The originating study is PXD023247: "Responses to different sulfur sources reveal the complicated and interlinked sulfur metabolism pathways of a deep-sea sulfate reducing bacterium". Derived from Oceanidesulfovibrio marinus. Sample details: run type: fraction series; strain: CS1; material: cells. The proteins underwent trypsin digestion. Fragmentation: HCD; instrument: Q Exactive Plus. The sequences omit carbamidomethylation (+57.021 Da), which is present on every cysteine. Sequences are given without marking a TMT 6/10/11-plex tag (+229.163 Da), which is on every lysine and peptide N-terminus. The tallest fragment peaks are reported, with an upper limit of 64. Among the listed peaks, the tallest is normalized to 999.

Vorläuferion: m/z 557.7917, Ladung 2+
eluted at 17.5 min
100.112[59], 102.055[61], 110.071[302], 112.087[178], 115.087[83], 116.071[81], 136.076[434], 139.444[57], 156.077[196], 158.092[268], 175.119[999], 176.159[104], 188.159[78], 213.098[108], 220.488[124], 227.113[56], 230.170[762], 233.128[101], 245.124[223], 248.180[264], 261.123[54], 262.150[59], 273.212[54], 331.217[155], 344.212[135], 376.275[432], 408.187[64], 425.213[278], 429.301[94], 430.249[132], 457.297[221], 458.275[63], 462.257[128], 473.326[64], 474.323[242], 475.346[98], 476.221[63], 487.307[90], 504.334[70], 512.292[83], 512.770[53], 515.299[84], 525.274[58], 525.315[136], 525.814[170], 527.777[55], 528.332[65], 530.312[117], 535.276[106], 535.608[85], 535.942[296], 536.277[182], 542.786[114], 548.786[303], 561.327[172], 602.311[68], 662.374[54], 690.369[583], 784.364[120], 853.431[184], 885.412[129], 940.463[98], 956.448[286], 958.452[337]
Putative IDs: {"TMVEYSR": "99%"}
Elemental formula: C45[13C]4H80N11[15N]O15S
Calculated monoisotopic mass: 1113.5691 Da
Precursor mass error: -0.3 ppm
Matched intensity: 47%
Backbone bonds with an ion: 6 of 6
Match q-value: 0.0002
Order taken from the database: none
Peak annotations:
  175.12 y1+ +R
  262.15 y2+ +S
  425.21 y3+ +Y
  784.36 y6+ +MVE
  331.22 b1+ +T
  462.26 b2+ +M
  561.33 b3+ +V
  690.37 b4+ +E
  853.43 b5+ +Y
  940.46 b6+ +S
  158.09 y1-NH3+
  245.12 y2-NH3+
  408.19 y3-NH3+
  662.37 a4+
  548.79 parent-H2O++
  102.06 imm(E)
  112.09 imm(R-NH3)
  136.08 imm(Y)
  230.17 cleaved tag